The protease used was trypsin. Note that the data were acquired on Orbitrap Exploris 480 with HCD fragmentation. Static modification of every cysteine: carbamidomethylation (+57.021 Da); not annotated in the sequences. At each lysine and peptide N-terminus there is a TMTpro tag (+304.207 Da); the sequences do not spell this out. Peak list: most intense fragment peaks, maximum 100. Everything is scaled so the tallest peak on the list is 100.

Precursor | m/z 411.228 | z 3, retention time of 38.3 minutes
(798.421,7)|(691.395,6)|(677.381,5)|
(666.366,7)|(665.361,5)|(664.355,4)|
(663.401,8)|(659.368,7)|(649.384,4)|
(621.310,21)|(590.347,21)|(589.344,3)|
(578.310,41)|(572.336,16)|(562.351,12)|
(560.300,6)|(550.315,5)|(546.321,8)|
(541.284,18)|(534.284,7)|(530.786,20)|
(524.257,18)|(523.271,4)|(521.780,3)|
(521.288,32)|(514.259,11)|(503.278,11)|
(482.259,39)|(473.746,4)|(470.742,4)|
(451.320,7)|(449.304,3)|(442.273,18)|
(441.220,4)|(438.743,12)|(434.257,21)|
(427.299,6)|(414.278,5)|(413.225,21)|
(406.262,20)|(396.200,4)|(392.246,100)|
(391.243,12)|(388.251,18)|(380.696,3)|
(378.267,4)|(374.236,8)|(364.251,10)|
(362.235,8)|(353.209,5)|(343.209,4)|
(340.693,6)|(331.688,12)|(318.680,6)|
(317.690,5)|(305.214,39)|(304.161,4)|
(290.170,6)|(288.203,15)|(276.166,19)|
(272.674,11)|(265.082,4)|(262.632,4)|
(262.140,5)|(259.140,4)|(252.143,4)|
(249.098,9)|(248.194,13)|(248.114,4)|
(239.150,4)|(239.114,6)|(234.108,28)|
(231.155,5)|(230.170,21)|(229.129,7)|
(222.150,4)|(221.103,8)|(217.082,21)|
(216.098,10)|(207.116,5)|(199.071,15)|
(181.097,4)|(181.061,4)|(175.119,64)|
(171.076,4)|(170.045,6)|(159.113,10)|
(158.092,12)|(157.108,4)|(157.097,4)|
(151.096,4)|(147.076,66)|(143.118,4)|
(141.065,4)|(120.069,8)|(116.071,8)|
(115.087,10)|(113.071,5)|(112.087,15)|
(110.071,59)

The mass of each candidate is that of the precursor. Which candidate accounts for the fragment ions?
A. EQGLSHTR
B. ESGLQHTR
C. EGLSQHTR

B, which is ESGLQHTR. Matching b and y ions: 6 for A, 10 for B and 8 for C.

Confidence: 0.99
Interpreted peaks: 175.119 y1 | 110.071 H immonium | 578.310 b3 | 305.214 tag ion | 521.288 b2 | 434.257 b1 | 413.225 y3 | 406.262 a1 | 276.166 y2 | 524.257 y4-NH3 | 541.284 y4 | 112.087 R-NH3 immonium | 158.092 y1-NH3 | 503.278 b2-H2O | 663.401 a4 | 798.421 y7 | 691.395 b4 | 318.680 y5-H2O++ | 560.300 b3-H2O | 550.315 a3 | 207.116 y3++ | 262.140 y4-H2O++ | 262.632 y4-NH3++ | 157.108 y1-H2O | 523.271 y4-H2O | 396.200 y3-NH3 | 259.140 y2-NH3